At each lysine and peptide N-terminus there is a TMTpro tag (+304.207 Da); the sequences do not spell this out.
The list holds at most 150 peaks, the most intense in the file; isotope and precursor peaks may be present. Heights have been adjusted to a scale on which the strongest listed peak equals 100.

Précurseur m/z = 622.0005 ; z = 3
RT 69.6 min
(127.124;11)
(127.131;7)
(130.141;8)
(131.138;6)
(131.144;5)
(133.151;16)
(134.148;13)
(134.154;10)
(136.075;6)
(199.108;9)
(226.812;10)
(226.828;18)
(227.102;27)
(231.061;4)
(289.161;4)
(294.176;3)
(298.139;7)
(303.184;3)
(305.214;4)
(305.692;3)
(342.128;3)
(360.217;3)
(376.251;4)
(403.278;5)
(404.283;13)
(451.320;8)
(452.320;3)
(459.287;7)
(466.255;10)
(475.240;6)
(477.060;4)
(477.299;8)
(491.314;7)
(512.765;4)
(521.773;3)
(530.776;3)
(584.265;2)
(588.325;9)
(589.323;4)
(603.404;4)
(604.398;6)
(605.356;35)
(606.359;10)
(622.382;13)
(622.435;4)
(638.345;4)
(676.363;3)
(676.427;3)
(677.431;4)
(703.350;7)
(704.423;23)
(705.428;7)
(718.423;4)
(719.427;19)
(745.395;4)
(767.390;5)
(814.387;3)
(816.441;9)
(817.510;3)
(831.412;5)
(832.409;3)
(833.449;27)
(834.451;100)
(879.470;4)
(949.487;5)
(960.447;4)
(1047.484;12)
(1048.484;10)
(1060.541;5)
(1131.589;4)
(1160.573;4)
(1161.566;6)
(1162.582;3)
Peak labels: tag reporter 127.12 | tag reporter 127.13 | tag reporter 130.14 | tag reporter 131.14 | tag reporter 131.14 | tag reporter 133.15 | tag reporter 134.15 | tag reporter 134.15 | y2 289.16 | whole tag 305.21 | b1 376.25 | b2-H2O 459.29 | y3 475.24 | b2 477.30 | y4 588.33 | y4 iso1 589.32 | b3 605.36 | b3 iso1 606.36 | a4 676.43 | y5 703.35 | b4 704.42 | b4 iso1 705.43 | y6-NH3 814.39 | b5 817.51 | y6 831.41 | y6 iso1 832.41 | y7 960.45 | y8 1047.48 | y8 iso1 1048.48 | y9 1160.57
Leading candidate: ATQVLSEQDIWNR, firm
Chemical formula: C75[13C]7H131N21[15N]2O26
Monoisotopic mass: 1862.9811 Da
Precursor mass error: -0.8 ppm
From protein: Uncharacterized protein (Bd0937, Q6MPC1)
Organism: Bdellovibrio bacteriovorus

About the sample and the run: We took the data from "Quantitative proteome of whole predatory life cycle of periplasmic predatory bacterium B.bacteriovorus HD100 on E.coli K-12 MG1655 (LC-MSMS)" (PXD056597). This sample is of Bdellovibrio bacteriovorus HD100 origin. Sample conditions: strain: HD100 and K-12 MG1655; material: cell pellet; genotype: wild type; medium: Ca/HEPES buffer. Digestion enzyme: trypsin. The experiment used Orbitrap Fusion Lumos as its mass spectrometer.